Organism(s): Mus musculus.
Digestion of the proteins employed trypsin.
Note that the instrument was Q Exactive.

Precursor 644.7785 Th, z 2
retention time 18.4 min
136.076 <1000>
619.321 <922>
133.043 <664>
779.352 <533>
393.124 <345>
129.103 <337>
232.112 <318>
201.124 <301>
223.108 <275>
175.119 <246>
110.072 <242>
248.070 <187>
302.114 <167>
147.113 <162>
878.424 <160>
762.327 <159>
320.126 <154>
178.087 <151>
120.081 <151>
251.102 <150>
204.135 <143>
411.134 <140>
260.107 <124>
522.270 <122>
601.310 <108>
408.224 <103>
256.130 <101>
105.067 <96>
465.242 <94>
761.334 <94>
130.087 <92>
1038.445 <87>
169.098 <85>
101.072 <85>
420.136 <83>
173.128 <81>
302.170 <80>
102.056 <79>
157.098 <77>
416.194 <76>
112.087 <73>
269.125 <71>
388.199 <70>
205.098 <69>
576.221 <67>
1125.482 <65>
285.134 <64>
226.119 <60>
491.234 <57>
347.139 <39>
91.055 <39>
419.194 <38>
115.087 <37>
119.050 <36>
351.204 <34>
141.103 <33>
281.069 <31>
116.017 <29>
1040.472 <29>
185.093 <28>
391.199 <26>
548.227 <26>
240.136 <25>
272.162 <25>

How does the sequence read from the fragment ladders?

The precursor, m/z 644.7785 with charge state 2+, has neutral mass 1287.542 Da.

y series | from C-terminus | start H2O + H+ (19.018):
y1 147.113: +128.095 = K
y2 204.135: +57.022 = G
y3 351.204: +147.069 = F
y4 408.224: +57.020 = G
y5 465.242: +57.018 = G
y6 522.270: +57.028 = G
y7 619.321: +97.051 = P
y8 779.352: +160.031 = C(+57.02)
y9 878.424: +99.072 = V
y10 1038.445: +160.021 = C(+57.02)
y11 1125.482: +87.037 = S
Going from the last y ion to the whole peptide (MH+): 163.07 = Y

b series, read from the N-terminus, beginning at a proton (1.007):
b2 251.102: +250.095 = possibly S + Y (order not shown)
b3 411.134: +160.032 = C(+57.02)

The peptide in the match is YSC(cam)VC(cam)PGGGFGK, at 1287.538 Da by calculation.

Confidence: 99%
Peak labels:
| m/z | ion |
|---|---|
| 120.081 | imm(F) |
| 129.103 | y1-H2O |
| 130.087 | y1-NH3 |
| 133.043 | imm(C(cam)) |
| 136.076 | imm(Y) |
| 147.113 | y1 |
| 204.135 | y2 |
| 205.098 | int GF |
| 223.108 | a2 |
| 232.112 | int C(cam)V-CO |
| 248.070 | int SC(cam) |
| 251.102 | b2 |
| 260.107 | int C(cam)V |
| 269.125 | int PGGG |
| 347.139 | int SC(cam)V |
| 351.204 | y3 |
| 391.199 | y4-NH3 |
| 393.124 | b3-H2O |
| 408.224 | y4 |
| 411.134 | b3 |
| 416.194 | int PGGGF |
| 420.136 | int C(cam)VC(cam) |
| 465.242 | y5 |
| 522.270 | y6 |
| 619.321 | y7 |
| 762.327 | y8-NH3 |
| 779.352 | y8 |
| 878.424 | y9 |
| 1038.445 | y10 |
| 1125.482 | y11 |